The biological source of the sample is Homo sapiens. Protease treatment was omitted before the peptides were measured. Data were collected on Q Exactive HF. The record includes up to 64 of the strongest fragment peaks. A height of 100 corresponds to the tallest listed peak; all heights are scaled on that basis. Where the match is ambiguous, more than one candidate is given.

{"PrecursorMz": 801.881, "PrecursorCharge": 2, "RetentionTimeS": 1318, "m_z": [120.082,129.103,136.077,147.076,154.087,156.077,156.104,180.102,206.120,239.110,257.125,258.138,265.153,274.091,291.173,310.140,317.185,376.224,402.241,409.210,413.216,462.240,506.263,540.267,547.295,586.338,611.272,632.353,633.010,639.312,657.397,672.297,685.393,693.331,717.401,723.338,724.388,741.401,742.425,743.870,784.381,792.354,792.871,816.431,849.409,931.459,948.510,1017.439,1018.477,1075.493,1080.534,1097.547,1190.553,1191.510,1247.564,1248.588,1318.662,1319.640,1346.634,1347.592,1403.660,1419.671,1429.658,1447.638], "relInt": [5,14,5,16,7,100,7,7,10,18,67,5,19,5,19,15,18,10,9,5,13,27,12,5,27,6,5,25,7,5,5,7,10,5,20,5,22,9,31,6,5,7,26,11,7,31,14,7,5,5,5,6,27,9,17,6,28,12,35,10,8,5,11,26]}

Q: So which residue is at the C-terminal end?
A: That is histidine (H).

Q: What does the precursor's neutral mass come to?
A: 1601.747 Da, i.e. (m/z − 1.00728) × 2.

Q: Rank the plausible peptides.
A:
  GRTTGIVMDSGDGVTH, probability 99%

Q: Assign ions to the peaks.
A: 156.077 = y1, 239.110 = y2-18, 257.125 = y2, 413.216 = y4, 586.338 = b6, 672.297 = y7, 685.393 = b7, 792.871 = precursor-18^2, 816.431 = b8, 931.459 = b9, 1017.439 = y10, 1190.553 = b12, 1247.564 = b13, 1346.634 = b14, 1429.658 = b15-18

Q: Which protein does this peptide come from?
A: Actin, cytoplasmic 2 (ACTG1, P63261), residues 146 to 161 (other genes whose proteins hold it: 6).

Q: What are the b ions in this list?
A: b6, b7, b8, b9, b12, b13 and b14.

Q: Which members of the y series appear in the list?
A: y1, y2, y4, y7 and y10.